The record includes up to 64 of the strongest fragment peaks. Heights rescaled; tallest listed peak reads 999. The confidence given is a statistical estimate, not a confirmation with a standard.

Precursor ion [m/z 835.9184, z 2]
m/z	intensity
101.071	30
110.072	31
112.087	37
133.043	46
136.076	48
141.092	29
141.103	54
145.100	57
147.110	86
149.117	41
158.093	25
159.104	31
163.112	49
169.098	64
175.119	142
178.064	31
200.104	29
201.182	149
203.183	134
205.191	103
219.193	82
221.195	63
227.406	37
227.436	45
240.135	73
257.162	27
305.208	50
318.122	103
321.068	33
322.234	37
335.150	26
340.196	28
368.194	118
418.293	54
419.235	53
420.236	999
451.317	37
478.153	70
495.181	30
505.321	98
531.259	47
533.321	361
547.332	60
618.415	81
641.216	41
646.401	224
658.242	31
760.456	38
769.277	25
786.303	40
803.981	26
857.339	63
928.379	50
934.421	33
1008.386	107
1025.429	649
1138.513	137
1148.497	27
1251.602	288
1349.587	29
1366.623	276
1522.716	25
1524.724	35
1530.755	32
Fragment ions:
b1	420.24
y8	1025.43
b2	533.32
y10	1251.60
b3	646.40
y1	175.12
y9	1138.51
int(PAAQ)	368.19
y2-NH3	318.12
a3	618.42
int(PAA)	240.14
y3-NH3	478.15
int(PA)	169.10
y6	857.34
int(PA-CO)	141.10
y7	928.38
Y immonium	136.08
int(PAAQY)	531.26
C(cam) immonium	133.04
y4-NH3	641.22
y5	786.30
R-NH3 immonium	112.09
int(C[Carbamidomethyl]C[Carbamidomethyl])	321.07
y4	658.24
y3	495.18
Q immonium	101.07
int(AQ)	200.10
y2	335.15
y1-NH3	158.09
y5-NH3	769.28
Candidates:
  [iTRAQ8plex]-DLLPAAQYC[Carbamidomethyl]C[Carbamidomethyl]R (99%)
Modified residues: an iTRAQ 8-plex tag on the N-terminus, carbamidomethylation on C9 and carbamidomethylation on C10 | Chemical formula: C64[13C]7H115N20[15N]O21S2 | Precursor mass error: -0.0 ppm | Share of listed intensity explained: 66% | Backbone bonds with an ion: 10 of 10 | Observed mass: 1669.822 Da | Residues whose order the peaks leave open: none

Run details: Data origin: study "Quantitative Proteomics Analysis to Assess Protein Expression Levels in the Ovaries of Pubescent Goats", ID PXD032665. In terms of species, the sample is from Capra hircus. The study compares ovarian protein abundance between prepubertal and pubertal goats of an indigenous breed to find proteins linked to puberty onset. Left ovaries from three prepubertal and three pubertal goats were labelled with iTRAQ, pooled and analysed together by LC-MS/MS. Sample conditions: strain: Anhui white goat; material: ovary; itraq mix: prepubertal and pubertal ovaries. The enzyme used for digestion was trypsin. The instrument in this experiment was Q Exactive HF.